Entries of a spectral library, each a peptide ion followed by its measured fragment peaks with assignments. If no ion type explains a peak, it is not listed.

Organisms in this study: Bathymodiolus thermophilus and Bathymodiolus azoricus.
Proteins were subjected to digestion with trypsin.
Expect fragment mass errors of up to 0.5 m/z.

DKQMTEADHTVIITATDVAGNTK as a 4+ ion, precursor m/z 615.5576
419.3   512 y4
420.4   104 y4 isotope
490.3   832 y5
491.3   93 y5 isotope
586.3   347 b5-H2O or b16+++
589.4   205 y6
602.5   170 y12++
604.4   151 b5
657.5   883 b18+++
681.3   999 b19+++
685.6   313 b12++
704.4   188 y7
742.0   517 b13++
783.7   190 b14-H2O++
792.7   260 b14++
805.4   112 y8
828.3   299 b15++ or y16++
878.7   117 b16++
936.2   947 b17++
Match confidence: 98%

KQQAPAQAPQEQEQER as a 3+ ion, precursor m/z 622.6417
368.3   201 b3-NH3
385.4   65 b3
410.1   79 y6++
412.5   380 b8++
432.5   61 y3
522.5   999 y8++
535.3   83 b5-H2O
558.1   441 y9++
580.6   100 b11-H2O++
589.3   192 b11++
653.5   135 b12++
689.6   209 y5
706.1   345 y12++
718.3   92 b13++
752.5   401 b7
753.5   74 b7 isotope
823.5   641 b8
824.7   253 b8 isotope
846.8   126 b15++
946.5   118 y7
1043.6   236 y8
1044.6   170 y8 isotope
Match confidence: 99%